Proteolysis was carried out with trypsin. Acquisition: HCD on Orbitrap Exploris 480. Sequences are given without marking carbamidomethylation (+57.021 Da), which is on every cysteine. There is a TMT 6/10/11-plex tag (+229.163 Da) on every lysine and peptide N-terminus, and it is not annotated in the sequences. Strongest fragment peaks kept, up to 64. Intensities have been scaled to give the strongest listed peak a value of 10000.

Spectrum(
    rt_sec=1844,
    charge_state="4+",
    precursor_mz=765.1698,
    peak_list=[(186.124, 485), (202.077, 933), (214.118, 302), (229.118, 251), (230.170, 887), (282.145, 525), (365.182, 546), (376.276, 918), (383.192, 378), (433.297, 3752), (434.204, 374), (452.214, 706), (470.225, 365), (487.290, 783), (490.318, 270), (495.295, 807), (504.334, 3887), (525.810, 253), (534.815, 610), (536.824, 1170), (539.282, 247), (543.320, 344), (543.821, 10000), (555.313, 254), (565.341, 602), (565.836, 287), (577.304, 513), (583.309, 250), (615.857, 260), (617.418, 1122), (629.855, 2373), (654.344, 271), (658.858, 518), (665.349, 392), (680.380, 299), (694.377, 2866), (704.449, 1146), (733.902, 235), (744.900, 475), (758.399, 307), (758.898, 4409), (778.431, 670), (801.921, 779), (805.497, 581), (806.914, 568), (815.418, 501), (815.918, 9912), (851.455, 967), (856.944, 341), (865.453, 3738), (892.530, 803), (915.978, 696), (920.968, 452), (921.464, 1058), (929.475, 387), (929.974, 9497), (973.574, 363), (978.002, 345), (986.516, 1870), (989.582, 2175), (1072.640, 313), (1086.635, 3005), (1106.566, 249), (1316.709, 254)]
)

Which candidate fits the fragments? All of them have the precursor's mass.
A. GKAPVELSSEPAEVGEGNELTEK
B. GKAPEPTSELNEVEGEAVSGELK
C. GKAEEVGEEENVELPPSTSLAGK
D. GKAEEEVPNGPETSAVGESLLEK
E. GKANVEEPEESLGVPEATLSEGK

Answer: C, GKAEEVGEEENVELPPSTSLAGK.

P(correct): 99%
Interpreted peaks: 376.276 = y1 | 433.297 = y2 | 504.334 = y3 | 617.418 = y4 | 704.449 = y5 | 805.497 = y6 | 892.530 = y7 | 989.582 = y8 | 495.295 = y8²⁺ | 1086.635 = y9 | 543.821 = y9²⁺ | 973.574 = b5 | 487.290 = b5²⁺ | 1072.640 = b6 | 536.824 = b6²⁺ | 629.855 = b8²⁺ | 694.377 = b9²⁺ | 758.898 = b10²⁺ | 815.918 = b11²⁺ | 865.453 = b12²⁺ | 929.974 = b13²⁺ | 986.516 = b14²⁺ | 534.815 = y9-H2O²⁺ | 806.914 = b11-H2O²⁺ | 856.944 = b12-NH3²⁺ | 920.968 = b13-H2O²⁺ | 921.464 = b13-NH3²⁺ | 978.002 = b14-NH3²⁺ | 186.124 = internal NV-CO | 214.118 = internal NV | 229.118 = internal EV | 282.145 = internal PPS | 383.192 = internal PPST | 470.225 = internal PPSTS | 583.309 = internal PPSTSL | 230.170 = intact tag